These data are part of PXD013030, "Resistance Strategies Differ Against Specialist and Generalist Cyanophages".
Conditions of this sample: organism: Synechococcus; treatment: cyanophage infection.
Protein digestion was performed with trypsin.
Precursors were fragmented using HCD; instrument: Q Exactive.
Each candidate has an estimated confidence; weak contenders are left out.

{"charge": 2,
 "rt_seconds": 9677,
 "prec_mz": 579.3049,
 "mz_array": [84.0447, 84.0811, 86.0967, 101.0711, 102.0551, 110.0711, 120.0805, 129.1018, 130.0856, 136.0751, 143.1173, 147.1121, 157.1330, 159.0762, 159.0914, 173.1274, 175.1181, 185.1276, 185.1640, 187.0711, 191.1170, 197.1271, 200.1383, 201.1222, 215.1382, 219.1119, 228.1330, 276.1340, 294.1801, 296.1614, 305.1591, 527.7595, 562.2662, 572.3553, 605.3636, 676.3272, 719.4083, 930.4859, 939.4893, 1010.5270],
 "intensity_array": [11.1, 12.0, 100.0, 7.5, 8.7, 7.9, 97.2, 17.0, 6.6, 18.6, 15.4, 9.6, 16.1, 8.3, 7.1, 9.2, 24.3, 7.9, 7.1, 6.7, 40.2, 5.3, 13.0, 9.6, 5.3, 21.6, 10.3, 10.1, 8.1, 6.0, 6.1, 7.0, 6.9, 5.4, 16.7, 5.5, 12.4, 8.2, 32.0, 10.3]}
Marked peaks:
147.1121: y(1)
294.1801: y(2)
605.3636: y(5)
719.4083: y(6)
939.4893: y(8)
1010.5270: y(9)
219.1119: b(2)
276.1340: b(3)
129.1018: y(1)-H2O
130.0856: y(1)-NH3
191.1170: a(2)
197.1271: int. TL-H2O
215.1382: int. TL
84.0811: imm(K-NH3)
86.0967: imm(L/I)
120.0805: imm(F)
136.0751: imm(Y)
Interpretation: FAGYNPTLFK 0.99
Molecular formula: C57H80N12O14
Calculated monoisotopic mass: 1156.5917 Da
Error: +3.1 ppm
Bonds covered: 7 of 9
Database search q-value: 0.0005
Observed mass: 1156.595 Da
Stretches of unproven order: P6-L8